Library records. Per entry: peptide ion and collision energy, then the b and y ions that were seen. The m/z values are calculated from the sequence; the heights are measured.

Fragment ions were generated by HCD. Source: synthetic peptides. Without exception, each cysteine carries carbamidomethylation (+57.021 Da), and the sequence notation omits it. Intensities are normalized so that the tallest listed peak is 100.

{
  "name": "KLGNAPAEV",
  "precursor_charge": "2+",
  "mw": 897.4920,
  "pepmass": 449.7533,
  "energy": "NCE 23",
  "data": [[118.086, 44.9, "y1"], [242.186, 2.1, "b2"], [247.129, 7.8, "y2"], [291.174, 11.9, "b6++"], [299.208, 0.7, "b3"], [318.166, 1.7, "y3"], [326.692, 4.8, "b7++"], [391.214, 9.5, "b8++"], [413.251, 2.9, "b4"], [415.219, 13.5, "y4"], [484.288, 29.6, "b5"], [486.256, 2.5, "y5"], [581.341, 4.0, "b6"], [652.378, 61.3, "b7"], [657.320, 0.7, "y7"], [781.420, 100.0, "b8"]]
}

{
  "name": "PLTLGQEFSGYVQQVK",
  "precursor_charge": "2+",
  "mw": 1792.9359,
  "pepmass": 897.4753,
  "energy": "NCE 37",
  "data": [[147.113, 21.3, "y1"], [211.144, 100.0, "b2"], [246.181, 15.8, "y2"], [312.192, 91.9, "b3"], [374.240, 14.2, "y3"], [425.276, 5.6, "b4"], [502.298, 25.1, "y4"], [601.367, 28.1, "y5"], [610.356, 6.7, "b6"], [739.398, 5.2, "b7"], [764.430, 8.4, "y6"], [821.452, 13.7, "y7"], [908.484, 20.3, "y8"], [1055.552, 15.2, "y9"], [1184.595, 11.1, "y10"], [1369.675, 13.2, "y12"], [1482.759, 4.6, "y13"]]
}

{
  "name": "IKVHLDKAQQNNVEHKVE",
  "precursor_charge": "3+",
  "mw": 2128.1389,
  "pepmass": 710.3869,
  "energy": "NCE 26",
  "data": [[148.060, 88.2, "y1"], [242.186, 54.9, "b2"], [247.129, 20.1, "y2"], [341.255, 25.7, "b3"], [375.224, 26.8, "y3"], [478.314, 17.9, "b4"], [512.283, 22.1, "y4"], [641.325, 15.1, "y5"], [706.425, 28.2, "b6"], [712.368, 13.9, "y12++"], [744.918, 19.3, "b13++"], [809.439, 15.6, "b14++"], [826.424, 37.5, "y14++"], [877.968, 14.2, "b15++"], [894.953, 97.0, "y15++"], [942.016, 37.8, "b16++"], [944.487, 100.0, "y16++"]]
}

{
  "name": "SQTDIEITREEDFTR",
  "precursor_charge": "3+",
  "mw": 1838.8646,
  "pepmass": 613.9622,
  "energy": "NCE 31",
  "data": [[175.119, 4.7, "y1"], [216.098, 32.5, "b2"], [276.167, 0.7, "y2"], [317.146, 3.6, "b3"], [423.235, 16.5, "y3"], [432.173, 1.8, "b4"], [476.728, 1.6, "y7++"], [527.252, 6.5, "y8++"], [538.262, 2.4, "y4"], [545.257, 0.2, "b5"], [583.794, 13.8, "y9++"], [648.315, 27.6, "y10++"], [667.305, 1.4, "y5"], [704.857, 31.3, "y11++"], [762.370, 32.4, "y12++"], [796.347, 1.6, "y6"], [812.894, 100.0, "y13++"], [876.924, 0.7, "y14++"], [888.431, 0.4, "b8"]]
}

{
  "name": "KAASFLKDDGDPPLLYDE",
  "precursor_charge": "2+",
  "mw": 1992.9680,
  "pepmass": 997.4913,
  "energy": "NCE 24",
  "data": [[200.139, 1.5, "b2"], [263.087, 3.8, "y2"], [271.176, 1.3, "b3"], [358.208, 1.0, "b4"], [426.151, 7.0, "y3"], [505.277, 3.9, "b5"], [539.235, 7.0, "y4"], [618.361, 6.9, "b6"], [652.319, 1.0, "y5"], [671.836, 3.5, "b13++"], [728.378, 21.2, "b14++"], [746.456, 6.0, "b7"], [749.372, 4.9, "y6"], [784.920, 66.0, "b15++"], [846.424, 100.0, "y7"], [861.483, 4.2, "b8"], [866.451, 45.0, "b16++"], [923.965, 33.7, "b17++"], [976.510, 5.9, "b9"], [1018.473, 3.0, "y9"], [1033.531, 2.5, "b10"], [1133.500, 1.8, "y10"], [1148.558, 95.8, "b11"], [1245.611, 3.4, "b12"], [1248.527, 1.6, "y11"], [1342.664, 1.2, "b13"], [1376.622, 2.7, "y12"], [1455.748, 10.9, "b14"], [1489.706, 1.4, "y13"], [1568.832, 6.8, "b15"], [1723.806, 1.7, "y15"], [1794.843, 1.0, "y16"]]
}

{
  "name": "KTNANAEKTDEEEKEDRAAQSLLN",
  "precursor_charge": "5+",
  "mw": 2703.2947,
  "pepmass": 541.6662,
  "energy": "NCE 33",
  "data": [[133.061, 100.0, "y1"], [230.150, 2.9, "b2"], [246.145, 7.7, "y2"], [265.140, 0.6, "b5++"], [344.193, 1.3, "b3"], [415.230, 2.4, "b4"], [429.227, 1.3, "b8++"], [479.751, 1.6, "b9++"], [494.265, 1.6, "y9++"], [537.265, 11.9, "b10++"], [544.601, 3.3, "y14+++"], [600.310, 3.6, "b6"], [601.786, 2.8, "b11++"], [666.307, 2.3, "b12++"], [711.001, 4.5, "b19+++"], [729.353, 4.3, "b7"], [730.829, 3.0, "b13++"], [753.688, 13.5, "b20+++"], [782.698, 31.8, "b21+++"], [820.393, 6.0, "b22+++"], [1065.999, 1.8, "b19++"], [1173.544, 1.8, "b21++"]]
}

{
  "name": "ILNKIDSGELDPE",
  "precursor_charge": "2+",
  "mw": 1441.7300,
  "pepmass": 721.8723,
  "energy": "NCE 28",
  "data": [[148.060, 2.0, "y1"], [227.175, 3.5, "b2"], [245.113, 100.0, "y2"], [341.218, 1.8, "b3"], [360.140, 10.2, "y3"], [421.243, 0.7, "b8++"], [469.313, 3.0, "b4"], [473.224, 0.3, "y4"], [485.764, 0.8, "b9++"], [542.306, 0.2, "b10++"], [582.397, 5.0, "b5"], [599.819, 1.4, "b11++"], [659.288, 0.2, "y6"], [697.424, 4.1, "b6"], [746.320, 0.3, "y7"], [784.456, 1.6, "b7"], [841.478, 0.9, "b8"], [970.520, 4.2, "b9"], [974.431, 0.2, "y9"], [1083.604, 3.4, "b10"], [1102.526, 0.3, "y10"], [1198.631, 25.6, "b11"], [1216.569, 1.9, "y11"], [1329.653, 0.4, "y12"]]
}

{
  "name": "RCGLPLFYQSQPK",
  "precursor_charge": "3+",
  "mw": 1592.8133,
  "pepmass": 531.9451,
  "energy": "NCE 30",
  "data": [[147.113, 31.6, "y1"], [230.132, 4.9, "y4++"], [244.126, 4.9, "b4++"], [244.166, 30.7, "y2"], [292.652, 22.9, "b5++"], [374.160, 6.4, "b3"], [375.693, 6.9, "y6++"], [422.729, 3.6, "b7++"], [459.256, 40.9, "y4"], [487.245, 100.0, "b4"], [587.315, 38.1, "y5"], [675.835, 4.5, "b11++"], [697.381, 99.8, "b6"], [750.378, 78.2, "y6"], [844.450, 47.6, "b7"], [897.446, 43.3, "y7"], [1007.513, 6.3, "b8"]]
}

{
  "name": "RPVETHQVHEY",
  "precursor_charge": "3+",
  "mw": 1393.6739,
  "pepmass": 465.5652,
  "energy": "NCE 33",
  "data": [[182.081, 30.9, "y1"], [254.161, 2.6, "b2"], [311.124, 1.2, "y2"], [353.230, 9.2, "b3"], [360.693, 13.4, "b6++"], [406.688, 9.1, "y6++"], [424.722, 100.0, "b7++"], [448.183, 21.1, "y3"], [457.212, 7.4, "y7++"], [474.257, 40.4, "b8++"], [482.272, 38.6, "b4"], [542.786, 29.5, "b9++"], [547.251, 6.6, "y4"], [571.267, 1.3, "y9++"], [583.320, 28.7, "b5"], [607.307, 6.6, "b10++"], [619.794, 2.7, "y10++"], [675.310, 8.8, "y5"], [720.379, 28.2, "b6"], [812.369, 3.3, "y6"], [848.437, 13.8, "b7"], [947.506, 38.7, "b8"]]
}

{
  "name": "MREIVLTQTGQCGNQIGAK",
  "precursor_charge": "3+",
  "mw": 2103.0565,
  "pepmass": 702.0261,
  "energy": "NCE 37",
  "data": [[147.113, 22.6, "y1"], [218.150, 9.9, "y2"], [275.171, 60.2, "y3"], [288.149, 7.5, "b2"], [315.176, 1.5, "b5++"], [371.718, 1.5, "b6++"], [388.255, 29.3, "y4"], [417.191, 16.0, "b3"], [422.241, 6.2, "b7++"], [424.208, 2.7, "y8++"], [486.271, 2.4, "b8++"], [516.314, 8.4, "y5"], [530.276, 38.0, "b4"], [536.795, 1.5, "b9++"], [565.305, 1.0, "b10++"], [567.272, 1.2, "y11++"], [629.335, 100.0, "b11++"], [629.344, 100.0, "b5"], [630.357, 38.0, "y6"], [687.378, 40.1, "y7"], [742.428, 73.3, "b6"], [843.476, 25.9, "b7"], [847.409, 39.3, "y8"], [971.534, 23.3, "b8"], [975.468, 4.2, "y9"], [1032.489, 18.5, "y10"], [1072.582, 2.5, "b9"], [1129.603, 7.8, "b10"], [1133.537, 12.4, "y11"], [1257.662, 4.3, "b11"]]
}

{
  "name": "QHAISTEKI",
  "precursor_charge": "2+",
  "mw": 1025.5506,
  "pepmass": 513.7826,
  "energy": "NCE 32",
  "data": [[132.102, 23.2, "y1"], [260.197, 85.7, "y2"], [266.125, 31.1, "b2"], [337.162, 24.8, "b3"], [389.239, 23.6, "y3"], [448.235, 62.1, "b8++"], [449.753, 28.7, "y8++"], [450.246, 25.0, "b4"], [577.319, 100.0, "y5"], [690.403, 40.2, "y6"], [761.440, 88.6, "y7"], [767.368, 40.9, "b7"]]
}

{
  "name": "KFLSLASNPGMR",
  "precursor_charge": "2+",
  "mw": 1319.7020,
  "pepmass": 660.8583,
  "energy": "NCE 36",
  "data": [[175.119, 31.3, "y1"], [276.171, 6.4, "b2"], [389.255, 11.5, "b3"], [460.234, 22.1, "y4"], [574.277, 11.4, "y5"], [661.309, 58.6, "y6"], [732.346, 58.1, "y7"], [845.430, 36.2, "y8"], [932.462, 100.0, "y9"], [1045.546, 87.1, "y10"], [1192.614, 49.2, "y11"]]
}

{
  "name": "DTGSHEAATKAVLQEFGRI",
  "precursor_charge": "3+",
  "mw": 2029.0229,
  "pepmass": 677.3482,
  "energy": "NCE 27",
  "data": [[132.102, 6.8, "y1"], [217.082, 13.8, "b2"], [288.203, 3.9, "y2"], [345.224, 17.6, "y3"], [361.135, 7.3, "b4"], [375.201, 4.5, "y6++"], [431.743, 13.6, "y7++"], [492.293, 37.5, "y4"], [498.194, 14.7, "b5"], [499.731, 11.3, "b10++"], [516.795, 4.3, "y9++"], [535.249, 79.2, "b11++"], [580.843, 7.4, "y10++"], [584.783, 72.3, "b12++"], [621.336, 58.7, "y5"], [627.237, 15.0, "b6"], [631.367, 11.0, "y11++"], [641.325, 40.6, "b13++"], [666.885, 14.9, "y12++"], [698.274, 14.9, "b7"], [702.404, 34.7, "y13++"], [705.355, 21.1, "b14++"], [749.394, 100.0, "y6"], [766.925, 35.5, "y14++"], [769.311, 26.4, "b8"], [769.876, 19.0, "b15++"], [835.455, 30.8, "y15++"], [843.410, 7.0, "b16++"], [862.478, 87.7, "y7"], [870.359, 31.0, "b9"], [878.971, 5.0, "y16++"], [907.481, 23.8, "y17++"], [961.547, 26.7, "y8"], [998.454, 10.3, "b10"], [1032.584, 20.7, "y9"], [1069.491, 4.0, "b11"], [1168.559, 4.0, "b12"]]
}